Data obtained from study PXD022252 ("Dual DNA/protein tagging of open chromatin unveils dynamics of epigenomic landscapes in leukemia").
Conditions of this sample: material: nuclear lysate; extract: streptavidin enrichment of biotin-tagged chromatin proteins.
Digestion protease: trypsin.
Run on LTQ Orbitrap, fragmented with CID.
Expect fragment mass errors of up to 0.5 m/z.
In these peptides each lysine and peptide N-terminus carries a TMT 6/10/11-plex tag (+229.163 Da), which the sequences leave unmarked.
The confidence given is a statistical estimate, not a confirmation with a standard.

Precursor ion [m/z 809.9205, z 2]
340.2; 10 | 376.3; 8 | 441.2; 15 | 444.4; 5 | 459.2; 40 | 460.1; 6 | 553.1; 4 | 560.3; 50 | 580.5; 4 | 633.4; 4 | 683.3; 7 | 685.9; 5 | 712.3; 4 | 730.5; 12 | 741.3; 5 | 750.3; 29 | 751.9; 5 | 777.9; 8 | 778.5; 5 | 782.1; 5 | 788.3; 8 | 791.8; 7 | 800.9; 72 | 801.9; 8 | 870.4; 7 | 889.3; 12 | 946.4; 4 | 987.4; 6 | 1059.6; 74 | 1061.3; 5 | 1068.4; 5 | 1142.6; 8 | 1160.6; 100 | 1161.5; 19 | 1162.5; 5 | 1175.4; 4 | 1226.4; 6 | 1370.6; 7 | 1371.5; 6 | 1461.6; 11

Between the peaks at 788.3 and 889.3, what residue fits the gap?
With a residue mass of 101.0, threonine (T) matches the gap of 101.0.

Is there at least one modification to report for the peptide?
No, nothing to report.

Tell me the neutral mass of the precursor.
The expression (m/z − 1.00728) × 2 evaluates to 1617.826 Da.

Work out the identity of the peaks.
y5 at 560.3, y7 +GL at 730.5, y11 at 1160.6, b5 at 788.3, b6 +T at 889.3, b7 +G at 946.4, b8 +L at 1059.6, b11 +TPL at 1370.6, y7-H2O at 712.3, b2-H2O or y4-H2O at 441.2, y4 or b2 at 459.2, b9-H2O or y11-H2O at 1142.6, p-H2O++ at 800.9, y11 iso1 at 1161.5, b11 iso1 at 1371.5

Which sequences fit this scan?
QTAEETGLTPLET - 0.99